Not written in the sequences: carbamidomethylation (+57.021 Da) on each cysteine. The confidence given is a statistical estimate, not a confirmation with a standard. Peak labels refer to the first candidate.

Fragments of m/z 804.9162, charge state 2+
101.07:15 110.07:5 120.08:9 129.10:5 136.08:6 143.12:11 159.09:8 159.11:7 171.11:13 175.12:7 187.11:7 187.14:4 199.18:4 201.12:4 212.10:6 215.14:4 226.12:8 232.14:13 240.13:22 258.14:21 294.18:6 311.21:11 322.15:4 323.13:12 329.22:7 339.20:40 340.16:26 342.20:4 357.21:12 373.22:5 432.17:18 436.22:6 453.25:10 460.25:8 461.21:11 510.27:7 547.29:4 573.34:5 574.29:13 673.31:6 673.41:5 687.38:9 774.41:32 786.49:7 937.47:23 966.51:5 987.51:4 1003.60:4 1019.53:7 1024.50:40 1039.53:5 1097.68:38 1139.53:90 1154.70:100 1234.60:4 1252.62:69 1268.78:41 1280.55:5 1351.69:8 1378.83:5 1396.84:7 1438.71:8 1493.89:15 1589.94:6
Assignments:
136.08 immonium Y
143.12 a2
159.11 internal SV-CO
171.11 b2
175.12 y1
187.11 internal SV
201.12 internal LS
232.14 y2
240.13 b3-H2O
258.14 b3
329.22 a4
339.20 b4-H2O
357.21 b4
461.21 y4
574.29 y5
687.38 y6
774.41 y7
937.47 y8
1024.50 y9
1139.53 y10
1234.60 y11-H2O
1252.62 y11
1351.69 y12
1438.71 y13
What it could be:
#1 GLSVIDSYSLLNDGR - 99%
Calculated mass: 1607.8155 Da | Precursor error: +1.5 ppm | Intensity explained: 51% | Cleavages seen: 12 of 14 | Precursor neutral mass: 1607.818 Da

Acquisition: organism=Nicotiana benthamiana. The sample: material: leaf nuclear fractions and isolated Cajal bodies; extract: fluorescence-activated sorted nuclei and particles, crosslink reversed; method: label-free, Orbitrap Exploris 480, top20 HCD; pooled peak list. The digesting enzyme was trypsin. Fragment peaks have been charge-reduced to 1+ wherever their charge could be determined.